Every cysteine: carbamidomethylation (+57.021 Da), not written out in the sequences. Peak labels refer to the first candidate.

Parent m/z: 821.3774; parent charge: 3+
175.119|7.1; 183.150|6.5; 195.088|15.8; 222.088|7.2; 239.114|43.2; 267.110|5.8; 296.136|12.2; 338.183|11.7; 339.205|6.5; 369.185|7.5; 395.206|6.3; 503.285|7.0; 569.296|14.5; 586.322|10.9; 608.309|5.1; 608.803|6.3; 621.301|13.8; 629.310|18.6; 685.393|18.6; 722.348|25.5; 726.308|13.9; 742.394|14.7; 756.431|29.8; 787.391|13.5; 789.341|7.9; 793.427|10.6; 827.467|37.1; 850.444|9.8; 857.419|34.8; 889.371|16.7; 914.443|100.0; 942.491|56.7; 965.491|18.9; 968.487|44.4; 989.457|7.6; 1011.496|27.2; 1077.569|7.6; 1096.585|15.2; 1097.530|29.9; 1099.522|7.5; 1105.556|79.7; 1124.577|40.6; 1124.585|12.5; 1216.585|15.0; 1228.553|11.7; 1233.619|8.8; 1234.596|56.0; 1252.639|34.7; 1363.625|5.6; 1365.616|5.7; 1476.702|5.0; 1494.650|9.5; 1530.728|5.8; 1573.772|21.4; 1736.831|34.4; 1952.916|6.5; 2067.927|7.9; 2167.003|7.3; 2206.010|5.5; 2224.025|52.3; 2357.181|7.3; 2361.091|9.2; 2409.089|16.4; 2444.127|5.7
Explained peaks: 175.119: y1, 338.183: y2, 621.301: y5, 722.348: y6, 968.487: y8, 1097.530: y9, 1234.596: y10, 1363.625: y11, 1476.702: y12, 1573.772: y13, 787.391: y13(2+), 1736.831: y14, 1952.916: y16, 2067.927: y17, 2167.003: y18, 2224.025: y19, 2361.091: y20, 239.114: b2, 296.136: b3, 395.206: b4, 726.308: b7, 889.371: b8, 1228.553: b11, 1365.616: b12, 1494.650: b13, 1216.585: y10-H2O, 2206.010: y19-H2O, 989.457: b18-H2O(2+), 195.088: internal HG, 267.110: internal EH
Best match: THGVDTDYPLEHEFVTGPEYR
Certainty: very strong
Modifications: none
Formula: C110H156N28O37
Calculated monoisotopic mass: 2461.1186 Da
Bond coverage: 16 of 20
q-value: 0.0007
Order not shown by the fragments: T6-D7, F14-V15, G17-E19

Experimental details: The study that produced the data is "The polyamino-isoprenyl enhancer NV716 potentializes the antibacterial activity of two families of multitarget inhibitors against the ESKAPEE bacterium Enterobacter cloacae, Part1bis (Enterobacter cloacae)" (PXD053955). The material is from Enterobacter cloacae. Sample details: strain: ATCC 23355; material: cell lysate; extract: streptavidin enrichment of click-labelled proteins. Digest: trypsin. Spectrometer: Q Exactive Plus. Fragment peaks have been charge-reduced to 1+ wherever their charge could be determined.